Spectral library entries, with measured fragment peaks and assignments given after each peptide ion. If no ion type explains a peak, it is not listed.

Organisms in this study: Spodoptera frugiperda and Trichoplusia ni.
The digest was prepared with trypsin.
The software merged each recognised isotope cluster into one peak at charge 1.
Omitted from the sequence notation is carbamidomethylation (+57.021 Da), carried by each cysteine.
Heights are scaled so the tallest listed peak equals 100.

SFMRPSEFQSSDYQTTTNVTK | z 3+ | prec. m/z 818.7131
m/z: 120.081 int: 87 annotation: imm(F)
m/z: 129.103 int: 31 annotation: y1-H2O
m/z: 130.087 int: 15 annotation: y1-NH3
m/z: 136.076 int: 100 annotation: imm(Y)
m/z: 147.113 int: 30 annotation: y1
m/z: 157.096 int: 8 annotation: int PS-CO
m/z: 185.092 int: 16 annotation: int PS
m/z: 201.123 int: 8 annotation: int VT
m/z: 207.113 int: 65 annotation: a2
m/z: 214.119 int: 7 annotation: int NV
m/z: 216.099 int: 12 annotation: int QS
m/z: 230.150 int: 8 annotation: y2-H2O
m/z: 235.108 int: 23 annotation: b2
m/z: 248.161 int: 38 annotation: y2
m/z: 272.086 int: 10 annotation: int SSD-H2O
m/z: 276.134 int: 13 annotation: int FQ
m/z: 290.098 int: 11 annotation: int SSD
m/z: 292.129 int: 18 annotation: int YQ
m/z: 347.228 int: 14 annotation: y3
m/z: 416.214 int: 7 annotation: int TTNV
m/z: 461.268 int: 19 annotation: y4
m/z: 522.250 int: 38 annotation: b4
m/z: 562.320 int: 23 annotation: y5
m/z: 663.369 int: 35 annotation: y6
m/z: 706.337 int: 10 annotation: b6
m/z: 764.416 int: 71 annotation: y7
m/z: 807.381 int: 18 annotation: a7
m/z: 835.377 int: 100 annotation: b7
m/z: 874.461 int: 10 annotation: y8-H2O
m/z: 875.452 int: 18 annotation: y8-NH3
m/z: 892.474 int: 31 annotation: y8
m/z: 954.448 int: 17 annotation: a8
m/z: 982.445 int: 86 annotation: b8
m/z: 1055.537 int: 22 annotation: y9
m/z: 1082.511 int: 17 annotation: a9
m/z: 1110.505 int: 58 annotation: b9
m/z: 1170.557 int: 18 annotation: y10
m/z: 1257.598 int: 15 annotation: y11
m/z: 1344.628 int: 15 annotation: y12
m/z: 1399.595 int: 61 annotation: b12
Confidence: confident, 99%

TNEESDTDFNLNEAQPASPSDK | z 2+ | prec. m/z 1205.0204
m/z: 129.102 int: 3 annotation: y1-H2O
m/z: 130.086 int: 2 annotation: y1-NH3
m/z: 147.113 int: 4 annotation: y1
m/z: 185.092 int: 3 annotation: int SP
m/z: 198.087 int: 2 annotation: b2-H2O
m/z: 199.071 int: 5 annotation: b2-NH3
m/z: 216.098 int: 18 annotation: b2
m/z: 217.082 int: 2 annotation: int ES
m/z: 228.134 int: 2 annotation: int NL
m/z: 241.082 int: 3 annotation: int EE-H2O
m/z: 244.093 int: 6 annotation: int NE
m/z: 256.129 int: 5 annotation: int PAS
m/z: 259.093 int: 4 annotation: int EE
m/z: 262.140 int: 9 annotation: y2
m/z: 282.108 int: 2 annotation: int PSD-H2O
m/z: 300.119 int: 9 annotation: int PSD
m/z: 315.130 int: 2 annotation: int NEA
m/z: 327.131 int: 2 annotation: b3-H2O
m/z: 328.113 int: 7 annotation: b3-NH3
m/z: 331.160 int: 3 annotation: y3-H2O
m/z: 345.140 int: 11 annotation: b3
m/z: 349.173 int: 7 annotation: y3
m/z: 373.136 int: 3 annotation: int NEE
m/z: 387.151 int: 5 annotation: int SPSD
m/z: 419.142 int: 2 annotation: int SDTD
m/z: 428.215 int: 9 annotation: y4-H2O
m/z: 446.225 int: 63 annotation: y4
m/z: 457.156 int: 4 annotation: b4-NH3
m/z: 474.183 int: 5 annotation: b4
m/z: 515.247 int: 6 annotation: y5-H2O
m/z: 533.257 int: 27 annotation: y5
m/z: 544.189 int: 2 annotation: b5-NH3
m/z: 555.242 int: 10 annotation: int PASPSD
m/z: 604.294 int: 4 annotation: y6
m/z: 659.219 int: 3 annotation: b6-NH3
m/z: 683.336 int: 9 annotation: y7-H2O
m/z: 701.346 int: 100 annotation: y7
m/z: 777.288 int: 2 annotation: b7
m/z: 811.396 int: 3 annotation: y8-H2O
m/z: 812.380 int: 12 annotation: y8-NH3
m/z: 829.411 int: 4 annotation: y8
m/z: 874.302 int: 3 annotation: b8-H2O
m/z: 892.319 int: 2 annotation: b8
m/z: 900.442 int: 9 annotation: y9
m/z: 1029.487 int: 6 annotation: y10
m/z: 1126.500 int: 3 annotation: y11-NH3
m/z: 1143.528 int: 10 annotation: y11
m/z: 1256.615 int: 5 annotation: y12
m/z: 1266.514 int: 2 annotation: b11
m/z: 1370.657 int: 3 annotation: y13
m/z: 1517.721 int: 4 annotation: y14
Confidence: confident, 99%

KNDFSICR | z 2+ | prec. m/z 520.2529
m/z: 112.087 int: 11 annotation: imm(R-NH3)
m/z: 120.081 int: 39 annotation: imm(F)
m/z: 133.043 int: 16 annotation: imm(C(cam))
m/z: 158.092 int: 17 annotation: y1-NH3
m/z: 175.119 int: 98 annotation: y1
m/z: 226.119 int: 42 annotation: b2-NH3
m/z: 318.122 int: 21 annotation: y2-NH3
m/z: 335.150 int: 11 annotation: y2
m/z: 341.144 int: 10 annotation: b3-NH3
m/z: 535.267 int: 33 annotation: y4
m/z: 682.334 int: 92 annotation: y5
m/z: 797.360 int: 65 annotation: y6
m/z: 894.380 int: 18 annotation: y7-NH3
m/z: 911.405 int: 100 annotation: y7
Confidence: confident, 99%

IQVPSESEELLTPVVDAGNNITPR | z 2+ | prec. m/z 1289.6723
m/z: 167.082 int: 3 annotation: int PS-H2O
m/z: 175.119 int: 5 annotation: y1
m/z: 185.092 int: 4 annotation: int PS
m/z: 197.129 int: 2 annotation: int VP
m/z: 217.082 int: 3 annotation: int SE
m/z: 225.124 int: 5 annotation: b2-NH3
m/z: 242.150 int: 33 annotation: b2
m/z: 272.172 int: 11 annotation: y2
m/z: 296.124 int: 7 annotation: int PSE-H2O
m/z: 314.135 int: 10 annotation: int PSE
m/z: 341.219 int: 6 annotation: b3
m/z: 346.124 int: 3 annotation: int ESE
m/z: 373.219 int: 6 annotation: y3
m/z: 401.167 int: 8 annotation: int PSES
m/z: 459.209 int: 4 annotation: int SEEL
m/z: 530.210 int: 7 annotation: int PSESE
m/z: 659.253 int: 15 annotation: int PSESEE
m/z: 842.448 int: 32 annotation: y8
m/z: 957.475 int: 14 annotation: y9
m/z: 1056.546 int: 6 annotation: y10
m/z: 1112.550 int: 3 annotation: b10
m/z: 1235.628 int: 2 annotation: y12-NH3
m/z: 1252.666 int: 100 annotation: y12
m/z: 1335.701 int: 2 annotation: y13-H2O
m/z: 1353.713 int: 42 annotation: y13
m/z: 1466.799 int: 25 annotation: y14
m/z: 1579.875 int: 8 annotation: y15
m/z: 1708.936 int: 4 annotation: y16
m/z: 1837.970 int: 2 annotation: y17
m/z: 1925.007 int: 4 annotation: y18
Confidence: confident, 99%

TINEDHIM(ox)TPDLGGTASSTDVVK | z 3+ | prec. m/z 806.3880
m/z: 110.072 int: 5 annotation: imm(H)
m/z: 129.102 int: 6 annotation: y1-H2O
m/z: 130.086 int: 6 annotation: y1-NH3
m/z: 143.118 int: 4 annotation: int LG-CO
m/z: 147.113 int: 13 annotation: y1
m/z: 159.076 int: 4 annotation: int GT
m/z: 171.113 int: 3 annotation: int LG
m/z: 185.092 int: 4 annotation: int PD-CO
m/z: 187.144 int: 100 annotation: a2
m/z: 197.128 int: 5 annotation: b2-H2O
m/z: 198.087 int: 3 annotation: int GGT-H2O
m/z: 213.087 int: 24 annotation: int PD
m/z: 215.139 int: 39 annotation: b2
m/z: 216.098 int: 4 annotation: int GGT
m/z: 246.181 int: 10 annotation: y2
m/z: 314.134 int: 6 annotation: int TPD
m/z: 326.171 int: 5 annotation: int PDL
m/z: 345.249 int: 8 annotation: y3
m/z: 391.147 int: 5 annotation: int SSTD
m/z: 460.276 int: 5 annotation: y4
m/z: 472.204 int: 3 annotation: int INED
m/z: 496.176 int: 7 annotation: int NEDH
m/z: 561.326 int: 5 annotation: y5
m/z: 648.361 int: 9 annotation: y6
m/z: 682.313 int: 5 annotation: a6
m/z: 692.298 int: 4 annotation: b6-H2O
m/z: 710.311 int: 14 annotation: b6
m/z: 735.388 int: 25 annotation: y7
m/z: 795.404 int: 3 annotation: a7
m/z: 823.394 int: 11 annotation: b7
m/z: 907.468 int: 7 annotation: y9
m/z: 946.486 int: 6 annotation: y10-H2O
m/z: 964.494 int: 11 annotation: y10
m/z: 970.430 int: 12 annotation: b8
m/z: 1003.504 int: 9 annotation: y11-H2O
m/z: 1021.516 int: 25 annotation: y11
m/z: 1053.466 int: 8 annotation: b9-H2O
m/z: 1071.474 int: 11 annotation: b9
m/z: 1134.598 int: 5 annotation: y12
m/z: 1219.560 int: 4 annotation: b11-CH4SO
m/z: 1265.543 int: 6 annotation: b11-H2O
m/z: 1283.555 int: 15 annotation: b11
Confidence: confident, 99%